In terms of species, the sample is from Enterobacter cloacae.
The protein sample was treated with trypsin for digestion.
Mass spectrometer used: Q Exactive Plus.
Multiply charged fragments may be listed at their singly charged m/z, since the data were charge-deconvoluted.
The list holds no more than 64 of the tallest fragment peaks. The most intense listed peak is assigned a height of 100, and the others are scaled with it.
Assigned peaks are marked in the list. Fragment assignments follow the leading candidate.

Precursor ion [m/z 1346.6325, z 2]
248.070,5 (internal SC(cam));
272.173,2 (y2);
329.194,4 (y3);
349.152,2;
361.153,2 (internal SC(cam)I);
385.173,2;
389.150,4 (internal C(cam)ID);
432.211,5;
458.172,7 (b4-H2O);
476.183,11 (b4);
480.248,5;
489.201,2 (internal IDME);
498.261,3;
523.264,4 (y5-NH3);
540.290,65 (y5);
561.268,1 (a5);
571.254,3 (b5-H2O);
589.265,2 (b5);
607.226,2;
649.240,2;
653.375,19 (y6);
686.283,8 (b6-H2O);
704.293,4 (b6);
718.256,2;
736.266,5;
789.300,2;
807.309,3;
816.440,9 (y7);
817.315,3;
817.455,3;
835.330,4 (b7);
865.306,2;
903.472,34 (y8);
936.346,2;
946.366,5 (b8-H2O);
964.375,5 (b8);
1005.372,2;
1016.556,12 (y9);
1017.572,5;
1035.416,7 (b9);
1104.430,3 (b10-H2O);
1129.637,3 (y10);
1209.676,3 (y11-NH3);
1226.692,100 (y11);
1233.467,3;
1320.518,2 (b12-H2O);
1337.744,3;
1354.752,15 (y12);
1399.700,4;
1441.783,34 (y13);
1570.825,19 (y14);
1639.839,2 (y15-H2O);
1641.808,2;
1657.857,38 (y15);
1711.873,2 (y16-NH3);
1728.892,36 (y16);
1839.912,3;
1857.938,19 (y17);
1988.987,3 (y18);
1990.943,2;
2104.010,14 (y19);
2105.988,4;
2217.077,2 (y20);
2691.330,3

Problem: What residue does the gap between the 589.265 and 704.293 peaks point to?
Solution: The distance between the peaks is 115.028, which fits the residue mass of aspartate (D), 115.027.

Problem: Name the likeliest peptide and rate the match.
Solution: EVSC(cam)IDMEASESQPILSYLPNGPR
Reliability: confident, 99%